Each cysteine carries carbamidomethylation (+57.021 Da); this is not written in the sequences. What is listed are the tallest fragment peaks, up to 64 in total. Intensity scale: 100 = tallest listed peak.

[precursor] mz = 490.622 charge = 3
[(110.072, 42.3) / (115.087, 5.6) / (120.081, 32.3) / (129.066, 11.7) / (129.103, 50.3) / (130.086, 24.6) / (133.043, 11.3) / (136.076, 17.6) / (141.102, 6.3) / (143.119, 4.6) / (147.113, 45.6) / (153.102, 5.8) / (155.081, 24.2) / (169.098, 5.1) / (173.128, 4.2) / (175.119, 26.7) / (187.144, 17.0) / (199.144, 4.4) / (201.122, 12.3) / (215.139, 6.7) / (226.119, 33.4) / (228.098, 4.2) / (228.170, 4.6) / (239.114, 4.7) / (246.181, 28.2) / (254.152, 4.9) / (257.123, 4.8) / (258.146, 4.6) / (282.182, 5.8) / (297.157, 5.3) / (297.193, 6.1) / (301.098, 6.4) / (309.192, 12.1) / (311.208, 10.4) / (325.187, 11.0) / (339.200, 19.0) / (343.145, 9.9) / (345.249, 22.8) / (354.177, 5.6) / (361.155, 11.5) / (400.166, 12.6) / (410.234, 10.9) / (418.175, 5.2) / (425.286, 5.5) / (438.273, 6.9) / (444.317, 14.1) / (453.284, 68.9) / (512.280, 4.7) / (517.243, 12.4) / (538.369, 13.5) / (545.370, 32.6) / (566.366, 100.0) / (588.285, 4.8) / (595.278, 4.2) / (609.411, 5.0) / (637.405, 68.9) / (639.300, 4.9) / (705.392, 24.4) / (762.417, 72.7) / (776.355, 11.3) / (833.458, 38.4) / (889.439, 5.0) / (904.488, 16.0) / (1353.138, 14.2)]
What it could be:
* KVGPALAAGCTVVVK | almost certain, 99%
Mods: only the fixed ones
Calculated monoisotopic mass: 1468.8436 Da
Matched intensity: 72%
Bond coverage: 11 of 14
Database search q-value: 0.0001
Protein match: Succinate-semialdehyde dehydrogenase (BJF96_g9583, A0A2J8BQQ1)
Residues: 171-185
Measured neutral mass: 1468.844 Da
Order not shown by the fragments: K1-V2, G3-A5
Identified fragments: {"y1": 147.113, "y2": 246.181, "y3": 345.249, "y3^2": 173.128, "y4": 444.317, "y5": 545.370, "y6": 705.392, "y7": 762.417, "y8": 833.458, "y9": 904.488, "b2": 228.170, "b5": 453.284, "b6": 566.366, "b7": 637.405, "y1-H2O": 129.103, "y1-NH3": 130.086, "a5": 425.286, "a6": 538.369, "a7": 609.411, "int. AG": 129.066, "int. PA-CO": 141.102, "int. GP": 155.081, "int. PA": 169.098, "int. VV": 199.144, "int. TV": 201.122, "int. GPA": 226.119, "int. PAL": 282.182, "int. VGPA": 325.187, "int. GPAL": 339.200, "int. CTV-H2O": 343.145, "int. CTV": 361.155, "int. GCTV": 418.175, "imm. C(cam)": 133.043}

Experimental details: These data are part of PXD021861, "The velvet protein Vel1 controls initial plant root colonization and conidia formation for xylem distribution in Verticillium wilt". The sample material stems from Verticillium dahliae JR2. Recorded for this sample: strain: JR2; material: mycelium; medium: potato dextrose medium; time: 72 h growth; extract: GFP-Trap affinity pull-down. Proteins were cut into peptides with trypsin. The measurements were made on Q Exactive HF. The peak lists were processed by MaxQuant, which moves fragments of known charge to their 1+ m/z.